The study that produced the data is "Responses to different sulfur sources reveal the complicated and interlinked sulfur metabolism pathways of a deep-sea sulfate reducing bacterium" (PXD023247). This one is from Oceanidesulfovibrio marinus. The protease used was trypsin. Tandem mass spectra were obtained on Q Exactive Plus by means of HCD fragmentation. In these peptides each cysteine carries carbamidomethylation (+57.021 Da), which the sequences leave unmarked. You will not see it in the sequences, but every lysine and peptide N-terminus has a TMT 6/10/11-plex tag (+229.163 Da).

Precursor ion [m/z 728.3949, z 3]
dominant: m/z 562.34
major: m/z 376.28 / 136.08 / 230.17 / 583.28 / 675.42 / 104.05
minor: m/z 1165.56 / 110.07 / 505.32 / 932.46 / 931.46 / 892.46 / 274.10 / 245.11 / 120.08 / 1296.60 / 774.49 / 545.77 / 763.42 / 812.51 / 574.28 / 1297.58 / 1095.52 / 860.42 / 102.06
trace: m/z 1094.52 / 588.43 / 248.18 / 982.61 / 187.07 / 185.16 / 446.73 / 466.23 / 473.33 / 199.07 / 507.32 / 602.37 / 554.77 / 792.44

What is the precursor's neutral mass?
First m/z − 1.00728, then × 3: 2182.163 Da.

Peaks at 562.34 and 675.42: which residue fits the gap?
Gap 113.08: leucine or isoleucine (L/I), residue mass 113.08.

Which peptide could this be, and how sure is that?
FEGTVESEGMLVLGEK 0.99

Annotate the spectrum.
ion	m/z
y1+	376.28
y2+	505.32
y3+	562.34
y4+	675.42
y5+	774.49
b5+	763.42
b6+	892.46
b9+	1165.56
b10+	1296.60
internal EG	187.07
internal SEG	274.10
imm. E	102.06
imm. M	104.05
imm. F	120.08
whole tag	230.17

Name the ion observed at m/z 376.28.
You are looking at y1+ at m/z 376.28, which corresponds to the last residue (K), charge 1+.

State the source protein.
Polymer-forming cytoskeletal protein (DQK91_09285, A0A6P1ZJG3), residues 33 to 48.

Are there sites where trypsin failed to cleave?
None present.

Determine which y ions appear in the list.
y1, y2, y3, y4 and y5.